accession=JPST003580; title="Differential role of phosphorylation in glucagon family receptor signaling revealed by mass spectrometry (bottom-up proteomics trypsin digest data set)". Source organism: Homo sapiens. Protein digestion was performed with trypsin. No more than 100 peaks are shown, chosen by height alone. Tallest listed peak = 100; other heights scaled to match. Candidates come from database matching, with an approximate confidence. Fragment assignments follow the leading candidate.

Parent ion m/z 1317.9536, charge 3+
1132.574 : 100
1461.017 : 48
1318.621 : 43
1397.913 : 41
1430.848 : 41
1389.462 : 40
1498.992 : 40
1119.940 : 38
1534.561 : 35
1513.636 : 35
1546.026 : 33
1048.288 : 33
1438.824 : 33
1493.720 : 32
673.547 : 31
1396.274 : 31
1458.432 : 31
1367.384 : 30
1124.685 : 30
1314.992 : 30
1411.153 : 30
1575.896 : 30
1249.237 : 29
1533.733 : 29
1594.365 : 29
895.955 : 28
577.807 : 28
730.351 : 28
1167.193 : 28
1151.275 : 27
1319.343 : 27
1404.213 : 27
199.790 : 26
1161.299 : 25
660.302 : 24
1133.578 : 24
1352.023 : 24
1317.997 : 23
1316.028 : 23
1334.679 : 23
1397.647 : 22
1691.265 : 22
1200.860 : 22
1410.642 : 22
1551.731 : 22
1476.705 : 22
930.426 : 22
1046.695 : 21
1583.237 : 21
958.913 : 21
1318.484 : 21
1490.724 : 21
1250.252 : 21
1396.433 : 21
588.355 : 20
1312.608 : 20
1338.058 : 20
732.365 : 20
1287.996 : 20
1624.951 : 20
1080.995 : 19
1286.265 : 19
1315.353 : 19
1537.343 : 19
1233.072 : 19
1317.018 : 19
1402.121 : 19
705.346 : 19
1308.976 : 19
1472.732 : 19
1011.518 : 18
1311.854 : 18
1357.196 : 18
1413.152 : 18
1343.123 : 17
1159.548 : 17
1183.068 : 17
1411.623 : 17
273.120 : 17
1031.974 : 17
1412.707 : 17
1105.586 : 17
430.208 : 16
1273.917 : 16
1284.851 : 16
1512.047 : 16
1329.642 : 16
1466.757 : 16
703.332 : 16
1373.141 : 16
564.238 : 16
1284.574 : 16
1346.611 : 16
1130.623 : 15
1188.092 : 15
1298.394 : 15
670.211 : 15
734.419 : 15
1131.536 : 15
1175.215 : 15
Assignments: no assignments
Candidate peptides: no reliable match
Observed mass: 3950.839 Da